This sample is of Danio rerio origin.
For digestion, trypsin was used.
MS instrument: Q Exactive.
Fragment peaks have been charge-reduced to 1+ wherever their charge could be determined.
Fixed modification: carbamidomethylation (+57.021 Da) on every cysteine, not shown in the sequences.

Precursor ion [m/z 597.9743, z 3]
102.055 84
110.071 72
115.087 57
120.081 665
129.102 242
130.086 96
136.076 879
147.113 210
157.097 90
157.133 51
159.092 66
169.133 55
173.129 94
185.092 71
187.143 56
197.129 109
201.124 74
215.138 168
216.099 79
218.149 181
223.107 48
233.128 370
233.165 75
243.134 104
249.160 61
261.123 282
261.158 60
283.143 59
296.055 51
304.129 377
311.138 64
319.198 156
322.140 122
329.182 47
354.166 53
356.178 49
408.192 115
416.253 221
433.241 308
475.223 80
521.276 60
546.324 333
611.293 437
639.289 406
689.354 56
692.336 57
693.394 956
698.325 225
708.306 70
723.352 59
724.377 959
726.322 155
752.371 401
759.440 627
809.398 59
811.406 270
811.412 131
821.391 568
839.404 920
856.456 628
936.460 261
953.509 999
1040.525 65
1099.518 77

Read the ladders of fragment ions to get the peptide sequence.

A neutral mass of 1790.901 Da follows from the precursor at m/z 597.9743 with charge 3+.

Take water plus a proton (19.018) as the start and read the y series from the C-terminus:
y1 147.113: +128.095 = K
y2 218.149: +71.036 = A
y3 319.198: +101.049 = T
y4 433.241: +114.043 = N
y5 546.324: +113.083 = L/I
y6 693.394: +147.070 = F
y7 856.456: +163.062 = Y
y8 953.509: +97.053 = P
Step from the final y ion to the whole peptide (MH+): 838.40 = a gap of unknown composition

b series read N-terminus first; origin at a proton (1.007):
b? 639.289: +638.282 = a gap of unknown composition
b? 752.371: +113.082 = L/I
b? 839.404: +87.033 = S
b? 936.460: +97.056 = P
b? 1099.518: +163.058 = Y

Putting the steps together: {638.282}LSPYFLNTAK. This is not a full sequence. Each L may be isoleucine.

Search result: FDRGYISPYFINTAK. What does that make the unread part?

FDRGY accounts for the 638.282 gap (calc. 638.281).
Whole peptide: calculated 1790.899 Da, measured 1790.901.

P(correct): 99%
Fragment ions: 147.11 y1, 218.15 y2, 319.20 y3, 433.24 y4, 546.32 y5, 693.39 y6, 856.46 y7, 953.51 y8, 639.29 b5, 752.37 b6, 839.40 b7, 936.46 b8, 1099.52 b9, 129.10 y1-18, 130.09 y1-17, 201.12 y2-17, 821.39 b7-18, 611.29 a5, 724.38 a6, 811.41 a7, 157.10 SP-28 internal, 185.09 SP internal, 216.10 NT internal, 233.13 PY-28 internal, 233.17 FI-28 internal, 261.12 PY internal, 261.16 FI internal, 283.14 YF-28 internal, 311.14 YF internal, 329.18 INT internal, 408.19 PYF internal, 521.28 PYFI internal, 120.08 imm. F, 136.08 imm. Y